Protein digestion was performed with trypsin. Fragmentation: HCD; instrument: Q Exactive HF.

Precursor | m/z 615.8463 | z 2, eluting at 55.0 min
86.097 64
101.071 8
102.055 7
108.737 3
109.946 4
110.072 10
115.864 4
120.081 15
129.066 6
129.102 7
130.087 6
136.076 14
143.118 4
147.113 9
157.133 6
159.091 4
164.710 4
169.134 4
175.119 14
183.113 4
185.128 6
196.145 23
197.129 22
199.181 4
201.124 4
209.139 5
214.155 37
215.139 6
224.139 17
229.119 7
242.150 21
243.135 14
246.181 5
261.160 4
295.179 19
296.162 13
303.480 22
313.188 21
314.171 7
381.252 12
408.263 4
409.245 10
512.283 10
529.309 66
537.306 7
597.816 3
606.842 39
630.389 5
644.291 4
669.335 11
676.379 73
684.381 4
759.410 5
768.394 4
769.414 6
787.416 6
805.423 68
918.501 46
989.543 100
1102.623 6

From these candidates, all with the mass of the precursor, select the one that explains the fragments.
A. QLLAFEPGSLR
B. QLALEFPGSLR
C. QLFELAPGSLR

B
Series b and y, matched ions: 6 for A, 9 for B and 5 for C.

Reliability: firm, 99%
Explained peaks:
| m/z | ion |
|---|---|
| 86.097 | imm L/I |
| 101.071 | a1 |
| 102.055 | imm E |
| 120.081 | imm F |
| 157.133 | int. LA-CO |
| 175.119 | y1 |
| 183.113 | int. SL-H2O |
| 185.128 | int. LA |
| 201.124 | int. SL |
| 214.155 | a2 |
| 215.139 | int. LE-CO |
| 224.139 | b2-H2O |
| 242.150 | b2 |
| 243.135 | int. LE |
| 295.179 | b3-H2O |
| 296.162 | b3-NH3 |
| 313.188 | b3 |
| 314.171 | int. ALE |
| 408.263 | b4-H2O |
| 409.245 | b4-NH3 |
| 512.283 | y5-NH3 |
| 529.309 | y5 |
| 537.306 | b5-H2O |
| 606.842 | p-H2O++ |
| 676.379 | y6 |
| 684.381 | b6-H2O |
| 787.416 | y7-H2O |
| 805.423 | y7 |
| 918.501 | y8 |
| 989.543 | y9 |
| 1102.623 | y10 |